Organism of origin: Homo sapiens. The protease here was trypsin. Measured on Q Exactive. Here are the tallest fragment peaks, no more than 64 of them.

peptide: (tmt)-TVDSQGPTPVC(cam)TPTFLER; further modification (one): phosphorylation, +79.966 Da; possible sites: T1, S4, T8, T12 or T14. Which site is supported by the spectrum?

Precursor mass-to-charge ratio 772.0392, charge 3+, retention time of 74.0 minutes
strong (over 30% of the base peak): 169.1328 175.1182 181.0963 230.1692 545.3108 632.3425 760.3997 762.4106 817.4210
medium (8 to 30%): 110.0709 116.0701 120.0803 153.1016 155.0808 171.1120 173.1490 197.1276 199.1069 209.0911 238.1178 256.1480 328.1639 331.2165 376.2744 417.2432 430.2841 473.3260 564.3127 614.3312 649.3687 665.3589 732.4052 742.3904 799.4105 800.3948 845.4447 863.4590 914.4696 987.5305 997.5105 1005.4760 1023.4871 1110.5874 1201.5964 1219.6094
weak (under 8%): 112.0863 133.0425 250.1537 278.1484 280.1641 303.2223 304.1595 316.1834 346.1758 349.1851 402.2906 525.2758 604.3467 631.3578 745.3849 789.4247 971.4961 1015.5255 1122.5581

(tmt)-TVDSQGPT(ph)PVC(cam)TPTFLER, with T8 as the site. The signal assigned to b4 at 632.3425, b5 at 760.3997 and b6 at 817.4210 is compatible with T8 and not with S4. On the basis of y7 at 863.4590, y8 at 1023.4871 and y10 at 1219.6094, the site that fits is T8, not T12. T8 accounts for y6 at 762.4106, y8 at 1023.4871 and y10 at 1219.6094, which T14 cannot do.

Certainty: confident, 99%
Ions assigned: 112.09: imm(R-NH3), 120.08: imm(F), 133.04: imm(C(cam)), 155.08: int(GP), 169.13: int(PV-CO), 171.11: int(TP-CO), 175.12: y1, 181.10: int(TP-H2O), 197.13: int(PV), 199.11: int(TP), 230.17: tag ion, 303.22: a1, 304.16: y2, 328.16: int(PTF-H2O), 331.22: b1, 346.18: int(PTF), 402.29: a2, 417.24: y3, 430.28: b2, 545.31: b3, 564.31: y4, 604.35: a4, 614.33: b4-H2O, 632.34: b4, 665.36: y5, 732.41: a5, 742.39: b5-H2O, 745.38: y6-NH3, 760.40: b5, 762.41: y6, 789.42: a6, 799.41: b6-H2O, 800.39: b6-NH3, 817.42: b6, 845.44: y7-H2O, 863.46: y7, 914.47: b7, 997.51: b8-H3PO4, 1005.48: y8-H2O, 1023.49: y8, 1122.56: y9, 1201.60: y10-H2O, 1219.61: y10